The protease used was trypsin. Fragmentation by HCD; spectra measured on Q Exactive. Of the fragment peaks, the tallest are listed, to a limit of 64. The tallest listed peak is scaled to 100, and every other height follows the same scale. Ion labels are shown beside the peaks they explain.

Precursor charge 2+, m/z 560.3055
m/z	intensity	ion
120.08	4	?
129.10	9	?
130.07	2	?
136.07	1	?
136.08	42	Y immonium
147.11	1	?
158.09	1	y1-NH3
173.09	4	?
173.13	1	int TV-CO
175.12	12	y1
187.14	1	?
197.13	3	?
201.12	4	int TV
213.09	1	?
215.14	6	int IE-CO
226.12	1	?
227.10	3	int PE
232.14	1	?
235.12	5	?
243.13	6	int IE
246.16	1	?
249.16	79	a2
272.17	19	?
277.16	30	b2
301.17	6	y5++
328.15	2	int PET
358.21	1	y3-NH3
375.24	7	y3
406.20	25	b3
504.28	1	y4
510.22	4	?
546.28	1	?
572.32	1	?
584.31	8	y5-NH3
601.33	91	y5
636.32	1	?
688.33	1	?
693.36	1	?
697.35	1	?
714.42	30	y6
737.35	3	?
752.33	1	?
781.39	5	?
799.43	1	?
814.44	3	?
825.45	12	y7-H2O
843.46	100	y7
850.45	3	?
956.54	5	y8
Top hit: YIEIPETVR, probability 0.99
Chemical formula: C51H82N12O16 | Precursor error: -0.6 ppm | Matched intensity: 86% | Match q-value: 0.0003